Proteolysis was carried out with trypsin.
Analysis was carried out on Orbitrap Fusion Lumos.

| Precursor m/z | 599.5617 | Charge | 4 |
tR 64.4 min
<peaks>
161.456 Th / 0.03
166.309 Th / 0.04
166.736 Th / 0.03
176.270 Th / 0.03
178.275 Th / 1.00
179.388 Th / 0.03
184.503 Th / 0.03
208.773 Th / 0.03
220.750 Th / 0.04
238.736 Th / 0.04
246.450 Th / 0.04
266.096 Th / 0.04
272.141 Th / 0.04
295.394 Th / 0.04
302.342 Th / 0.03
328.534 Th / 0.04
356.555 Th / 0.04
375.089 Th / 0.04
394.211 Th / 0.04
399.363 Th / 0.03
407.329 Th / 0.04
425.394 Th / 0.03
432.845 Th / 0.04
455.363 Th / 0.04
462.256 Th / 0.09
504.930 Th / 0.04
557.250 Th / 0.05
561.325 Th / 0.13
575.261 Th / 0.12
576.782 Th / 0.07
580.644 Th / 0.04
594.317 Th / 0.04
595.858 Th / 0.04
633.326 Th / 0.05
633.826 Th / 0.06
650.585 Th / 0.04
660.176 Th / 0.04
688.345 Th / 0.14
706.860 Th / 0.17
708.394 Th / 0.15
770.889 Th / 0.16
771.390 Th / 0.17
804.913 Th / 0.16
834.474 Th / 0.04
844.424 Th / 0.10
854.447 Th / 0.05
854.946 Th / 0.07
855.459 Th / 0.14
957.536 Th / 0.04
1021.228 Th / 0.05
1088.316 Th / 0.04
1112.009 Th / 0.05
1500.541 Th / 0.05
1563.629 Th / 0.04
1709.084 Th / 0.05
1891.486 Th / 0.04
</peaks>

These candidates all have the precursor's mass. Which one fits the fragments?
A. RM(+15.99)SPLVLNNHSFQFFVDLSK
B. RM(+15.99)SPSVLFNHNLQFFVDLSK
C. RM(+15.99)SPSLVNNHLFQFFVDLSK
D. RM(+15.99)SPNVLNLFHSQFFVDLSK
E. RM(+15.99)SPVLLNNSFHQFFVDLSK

C. Matching b and y ions: 8 for A, 10 for B, 14 for C, 7 for D and 7 for E.

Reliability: secure, 99%
Marked peaks:
- b7++, 394.211
- y4, 462.256
- b5-H2O, 557.250
- y5, 561.325
- b5, 575.261
- b10++, 576.782
- b11++, 633.326
- b11++ iso1, 633.826
- b6, 688.345
- b12++, 706.860
- y6, 708.394
- b13++, 770.889
- b13++ iso1, 771.390
- y13++, 804.913
- b14++, 844.424
- y14++, 854.447
- y14++ iso1, 854.946
- y7, 855.459